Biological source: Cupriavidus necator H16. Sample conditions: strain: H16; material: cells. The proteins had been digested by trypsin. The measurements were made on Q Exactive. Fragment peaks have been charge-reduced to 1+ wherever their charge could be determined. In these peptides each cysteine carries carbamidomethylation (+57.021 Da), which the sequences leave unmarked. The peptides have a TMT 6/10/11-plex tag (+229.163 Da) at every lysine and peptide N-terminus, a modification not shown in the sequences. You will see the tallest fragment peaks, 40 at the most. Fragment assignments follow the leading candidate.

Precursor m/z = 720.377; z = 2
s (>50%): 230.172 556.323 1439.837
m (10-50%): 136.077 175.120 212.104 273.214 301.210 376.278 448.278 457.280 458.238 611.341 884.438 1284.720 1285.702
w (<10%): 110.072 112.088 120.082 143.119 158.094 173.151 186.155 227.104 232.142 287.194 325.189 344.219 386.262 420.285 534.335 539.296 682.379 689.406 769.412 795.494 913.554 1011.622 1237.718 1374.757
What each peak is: imm R-NH3 at 112.088, imm F at 120.082, imm Y at 136.077, y1-NH3 at 158.094, y1 at 175.120, int PN at 212.104, whole tag at 230.172, y2 at 232.142, a1 at 273.214, b1 at 301.210, int PNL at 325.189, a2 at 420.285, b2 at 448.278, y5-NH3 at 539.296, y5 at 556.323, b3 at 611.341, b4 at 682.379, b5 at 769.412, b6 at 884.438
Rank 1: AFYASDPNLGR (almost certain)
Modified residues: only the fixed ones | Share of listed intensity explained: 58% | Bonds covered: 8 of 10 | Taxon: Cupriavidus necator | Observed mass: 1438.739 Da | Peptide ends: one end was not made by the enzyme